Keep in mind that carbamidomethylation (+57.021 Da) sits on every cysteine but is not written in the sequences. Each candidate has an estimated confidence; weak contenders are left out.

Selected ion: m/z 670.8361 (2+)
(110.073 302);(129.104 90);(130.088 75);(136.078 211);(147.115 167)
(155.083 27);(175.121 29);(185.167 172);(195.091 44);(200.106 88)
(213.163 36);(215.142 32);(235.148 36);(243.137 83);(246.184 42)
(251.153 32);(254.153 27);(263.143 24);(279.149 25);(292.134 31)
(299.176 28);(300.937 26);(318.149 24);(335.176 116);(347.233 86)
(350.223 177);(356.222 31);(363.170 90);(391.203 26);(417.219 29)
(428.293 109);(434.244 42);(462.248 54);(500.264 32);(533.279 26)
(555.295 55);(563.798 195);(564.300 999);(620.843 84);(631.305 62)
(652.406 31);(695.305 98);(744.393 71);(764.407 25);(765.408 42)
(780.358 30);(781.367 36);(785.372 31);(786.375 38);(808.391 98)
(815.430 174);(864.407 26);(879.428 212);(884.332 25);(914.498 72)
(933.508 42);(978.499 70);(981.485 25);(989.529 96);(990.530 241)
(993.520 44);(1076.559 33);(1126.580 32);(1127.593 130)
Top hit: AGAYVALM(+15.99)NQMR
Reliability: 60%
Alternatives: AGAYVALMNQM(+15.99)R, 35%
Taxon: Carnobacterium maltaromaticum; Measured neutral mass: 1339.658 Da
What each peak is (top candidate):
(110.073 302) ?;(129.104 90) ?;(130.088 75) ?;(136.078 211) Y immonium;(147.115 167) ?
(155.083 27) ?;(175.121 29) y1;(185.167 172) ?;(195.091 44) ?;(200.106 88) b3
(213.163 36) ?;(215.142 32) ?;(235.148 36) ?;(243.137 83) ?;(246.184 42) ?
(251.153 32) ?;(254.153 27) ?;(263.143 24) ?;(279.149 25) ?;(292.134 31) ?
(299.176 28) ?;(300.937 26) ?;(318.149 24) ?;(335.176 116) a4;(347.233 86) ?
(350.223 177) ?;(356.222 31) ?;(363.170 90) b4;(391.203 26) ?;(417.219 29) ?
(428.293 109) ?;(434.244 42) ?;(462.248 54) ?;(500.264 32) ?;(533.279 26) b6
(555.295 55) ?;(563.798 195) ?;(564.300 999) ?;(620.843 84) ?;(631.305 62) y5-64
(652.406 31) ?;(695.305 98) y5;(744.393 71) y6-64;(764.407 25) ?;(765.408 42) ?
(780.358 30) ?;(781.367 36) ?;(785.372 31) ?;(786.375 38) ?;(808.391 98) y6
(815.430 174) y7-64;(864.407 26) ?;(879.428 212) y7;(884.332 25) ?;(914.498 72) y8-64
(933.508 42) ?;(978.499 70) y8;(981.485 25) ?;(989.529 96) ?;(990.530 241) ?
(993.520 44) ?;(1076.559 33) ?;(1126.580 32) ?;(1127.593 130) ?
Likely interfering peptide: VIHGDEILDTVK/2 at m/z 669.88, with 147.115 y1, 213.163 b2, 246.184 y2, 347.233 y3, 350.223 b3, 764.407 b7, 989.529 y9

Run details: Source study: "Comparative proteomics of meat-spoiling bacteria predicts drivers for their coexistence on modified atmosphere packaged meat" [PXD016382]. Recorded for this sample: material: bacterial cells; medium: meat simulation medium; time: exponential growth phase. Digested with trypsin. Fragmentation: HCD; instrument: Q Exactive HF-X.